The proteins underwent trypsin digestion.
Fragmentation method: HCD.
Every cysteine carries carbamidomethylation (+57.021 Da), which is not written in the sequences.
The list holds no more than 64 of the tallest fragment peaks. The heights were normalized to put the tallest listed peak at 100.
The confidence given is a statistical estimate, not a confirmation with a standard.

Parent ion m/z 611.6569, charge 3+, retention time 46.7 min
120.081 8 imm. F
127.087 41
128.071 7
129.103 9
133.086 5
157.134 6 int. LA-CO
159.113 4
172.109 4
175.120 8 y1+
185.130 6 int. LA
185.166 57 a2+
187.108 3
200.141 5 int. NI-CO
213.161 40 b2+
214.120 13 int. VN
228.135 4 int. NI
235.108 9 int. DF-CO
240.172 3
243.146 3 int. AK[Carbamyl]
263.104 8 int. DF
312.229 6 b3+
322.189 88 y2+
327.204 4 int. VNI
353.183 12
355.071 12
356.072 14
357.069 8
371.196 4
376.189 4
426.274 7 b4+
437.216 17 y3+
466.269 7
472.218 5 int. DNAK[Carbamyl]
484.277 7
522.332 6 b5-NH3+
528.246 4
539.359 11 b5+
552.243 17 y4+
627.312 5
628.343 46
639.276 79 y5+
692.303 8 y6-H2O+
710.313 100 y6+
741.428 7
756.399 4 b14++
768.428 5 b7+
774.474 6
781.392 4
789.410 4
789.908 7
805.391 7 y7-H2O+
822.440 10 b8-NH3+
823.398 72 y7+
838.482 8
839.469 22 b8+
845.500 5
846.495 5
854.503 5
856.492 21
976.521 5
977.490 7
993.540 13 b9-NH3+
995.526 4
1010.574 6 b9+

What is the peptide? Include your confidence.
LVVNIDNAK[Carbamyl]LASDDFR (0.99)

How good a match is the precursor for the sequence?
The m/z should be 611.6549 in theory, so the error is +3.3 ppm.

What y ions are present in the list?
y1, y2, y3, y4, y5, y6 and y7.